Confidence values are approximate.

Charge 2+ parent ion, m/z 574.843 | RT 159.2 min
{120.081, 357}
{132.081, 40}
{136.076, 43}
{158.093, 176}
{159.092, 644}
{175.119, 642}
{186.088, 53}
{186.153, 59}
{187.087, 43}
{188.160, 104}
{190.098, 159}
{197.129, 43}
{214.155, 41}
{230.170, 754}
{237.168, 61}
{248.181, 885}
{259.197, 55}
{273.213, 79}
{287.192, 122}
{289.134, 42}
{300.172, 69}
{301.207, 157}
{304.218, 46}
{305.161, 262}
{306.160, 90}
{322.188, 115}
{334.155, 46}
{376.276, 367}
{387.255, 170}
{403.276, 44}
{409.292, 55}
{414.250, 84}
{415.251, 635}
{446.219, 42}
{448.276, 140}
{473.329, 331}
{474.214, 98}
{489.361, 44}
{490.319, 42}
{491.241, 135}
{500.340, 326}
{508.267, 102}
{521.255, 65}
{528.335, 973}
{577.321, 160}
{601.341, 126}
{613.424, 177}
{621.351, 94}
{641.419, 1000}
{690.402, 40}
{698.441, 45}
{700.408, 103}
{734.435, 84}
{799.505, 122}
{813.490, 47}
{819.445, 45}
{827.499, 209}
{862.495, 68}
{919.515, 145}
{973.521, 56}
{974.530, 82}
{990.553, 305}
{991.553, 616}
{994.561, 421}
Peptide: (tmt)-GQILWFR [high, 99%]
PTMs: a TMT 6/10/11-plex tag on the N-terminus
Calculated mass: 1147.6705 Da
Bonds covered: 6 of 6
Neutral mass: 1147.671 Da
Order taken from the database: none
Assigned peaks:
{120.081, 357} (imm F)
{132.081, 40} (unknown)
{136.076, 43} (unknown)
{158.093, 176} (y1-17)
{159.092, 644} (imm W)
{175.119, 642} (y1)
{186.088, 53} (unknown)
{186.153, 59} (unknown)
{187.087, 43} (unknown)
{188.160, 104} (unknown)
{190.098, 159} (unknown)
{197.129, 43} (unknown)
{214.155, 41} (unknown)
{230.170, 754} (cleaved tag)
{237.168, 61} (unknown)
{248.181, 885} (unknown)
{259.197, 55} (a1)
{273.213, 79} (unknown)
{287.192, 122} (b1)
{289.134, 42} (unknown)
{300.172, 69} (internal LW)
{301.207, 157} (unknown)
{304.218, 46} (unknown)
{305.161, 262} (y2-17)
{306.160, 90} (internal WF-28)
{322.188, 115} (y2)
{334.155, 46} (internal WF)
{376.276, 367} (unknown)
{387.255, 170} (a2)
{403.276, 44} (unknown)
{409.292, 55} (unknown)
{414.250, 84} (unknown)
{415.251, 635} (b2)
{446.219, 42} (unknown)
{448.276, 140} (unknown)
{473.329, 331} (unknown)
{474.214, 98} (unknown)
{489.361, 44} (unknown)
{490.319, 42} (unknown)
{491.241, 135} (y3-17)
{500.340, 326} (a3)
{508.267, 102} (y3)
{521.255, 65} (unknown)
{528.335, 973} (b3)
{577.321, 160} (unknown)
{601.341, 126} (unknown)
{613.424, 177} (a4)
{621.351, 94} (y4)
{641.419, 1000} (b4)
{690.402, 40} (unknown)
{698.441, 45} (unknown)
{700.408, 103} (unknown)
{734.435, 84} (y5)
{799.505, 122} (a5)
{813.490, 47} (unknown)
{819.445, 45} (unknown)
{827.499, 209} (b5)
{862.495, 68} (y6)
{919.515, 145} (unknown)
{973.521, 56} (unknown)
{974.530, 82} (unknown)
{990.553, 305} (unknown)
{991.553, 616} (unknown)
{994.561, 421} (unknown)

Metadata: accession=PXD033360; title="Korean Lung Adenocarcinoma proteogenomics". The sample analysed here came from Homo sapiens. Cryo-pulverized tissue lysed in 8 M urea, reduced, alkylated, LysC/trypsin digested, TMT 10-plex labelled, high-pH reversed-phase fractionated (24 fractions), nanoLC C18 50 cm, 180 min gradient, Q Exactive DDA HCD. Cleaved with trypsin. For these measurements the instrument was Q Exactive and fragmentation was done by HCD.